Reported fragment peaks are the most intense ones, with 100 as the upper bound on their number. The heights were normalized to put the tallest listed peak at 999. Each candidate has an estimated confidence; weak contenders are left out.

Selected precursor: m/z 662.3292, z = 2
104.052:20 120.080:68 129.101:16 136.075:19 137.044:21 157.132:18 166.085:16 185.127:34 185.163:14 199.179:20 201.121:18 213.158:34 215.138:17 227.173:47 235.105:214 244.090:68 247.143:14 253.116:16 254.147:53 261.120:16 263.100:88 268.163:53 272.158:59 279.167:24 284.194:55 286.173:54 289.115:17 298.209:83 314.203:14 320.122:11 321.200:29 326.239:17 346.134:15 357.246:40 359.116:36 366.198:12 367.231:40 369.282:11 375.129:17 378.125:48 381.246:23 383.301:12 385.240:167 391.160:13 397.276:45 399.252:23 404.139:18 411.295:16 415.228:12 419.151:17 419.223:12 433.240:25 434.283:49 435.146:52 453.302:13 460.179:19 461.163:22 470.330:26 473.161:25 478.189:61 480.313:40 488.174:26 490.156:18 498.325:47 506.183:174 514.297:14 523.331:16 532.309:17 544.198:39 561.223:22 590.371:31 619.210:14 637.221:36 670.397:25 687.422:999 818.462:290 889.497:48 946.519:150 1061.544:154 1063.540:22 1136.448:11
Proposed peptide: DFDGAMPGVLRF-[-0.9840] 0.99
Calculated mass: 1322.6441 Da | Error: -0.2 ppm | Matched intensity: 66% | Backbone bonds with an ion: 8 of 11 | Protein's organism: Caenorhabditis elegans | Measured neutral mass: 1322.644 Da | Order not shown by the fragments: D1-F2, G8-V9, R11-F12
Fragment ions:
104.052 imm. M
120.080 imm. F
185.163 VL-CO internal
213.158 VL internal
235.105 a2
244.090 DGA internal
254.147 PGV internal
263.100 b2
320.122 FDG internal
321.200 y2
367.231 PGVL internal
375.129 DGAM internal
378.125 b3
391.160 FDGA internal
434.283 y3
435.146 b4
478.189 a5
488.174 b5-H2O
506.183 b5
523.331 PGVLR internal
590.371 y5
619.210 b6-H2O
637.221 b6
670.397 y6-NH3
687.422 y6
818.462 y7
889.497 y8
946.519 y9
1061.544 y10

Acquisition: Origin (species): Caenorhabditis elegans. The spectra come from peptides that were not subjected to protease digestion. Instrument: Q Exactive.